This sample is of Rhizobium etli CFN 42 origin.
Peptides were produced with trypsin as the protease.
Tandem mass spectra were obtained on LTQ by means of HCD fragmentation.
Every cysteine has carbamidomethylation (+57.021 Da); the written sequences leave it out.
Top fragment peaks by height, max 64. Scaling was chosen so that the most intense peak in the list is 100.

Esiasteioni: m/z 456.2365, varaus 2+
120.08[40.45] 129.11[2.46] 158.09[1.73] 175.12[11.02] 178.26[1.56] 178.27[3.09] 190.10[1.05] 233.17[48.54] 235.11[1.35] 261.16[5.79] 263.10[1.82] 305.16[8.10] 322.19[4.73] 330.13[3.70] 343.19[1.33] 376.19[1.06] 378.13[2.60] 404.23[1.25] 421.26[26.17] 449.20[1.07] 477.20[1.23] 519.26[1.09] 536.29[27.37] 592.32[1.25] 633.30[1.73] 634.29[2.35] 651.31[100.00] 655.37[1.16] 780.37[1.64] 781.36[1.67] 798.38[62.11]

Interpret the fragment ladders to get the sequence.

Precursor (2+) at m/z 456.2365: neutral mass 910.458 Da.

Stepping through the y ions from the C-terminus, beginning from water plus a proton (19.018):
y1 175.12: +156.10 = R
y2 322.19: +147.07 = F
y3 421.26: +99.07 = V
y4 536.29: +115.03 = D
y5 651.31: +115.02 = D
y6 798.38: +147.07 = F
From the last y ion to the whole peptide (MH+): 113.09 = L/I

The b series goes from the N-terminus, and its starting value is a proton (1.007):
b2 261.16: +260.15 = a gap, perhaps F + L/I
b3 376.19: +115.03 = D

Assigned peptide LFDDVFR, theoretical mass 910.455 Da. Caveat: nothing in these steps tells L from I.

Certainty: 99%
Peak identities: imm F 120.08, y1-NH3 158.09, y1 175.12, a2 233.17, internal FD-CO 235.11, b2 261.16, internal FD 263.10, y2-NH3 305.16, y2 322.19, internal DDV 330.13, b3 376.19, internal FDD 378.13, y3-NH3 404.23, y3 421.26, internal FDDV 477.20, y4-NH3 519.26, y4 536.29, y5-H2O 633.30, y5-NH3 634.29, y5 651.31, y6-H2O 780.37, y6-NH3 781.36, y6 798.38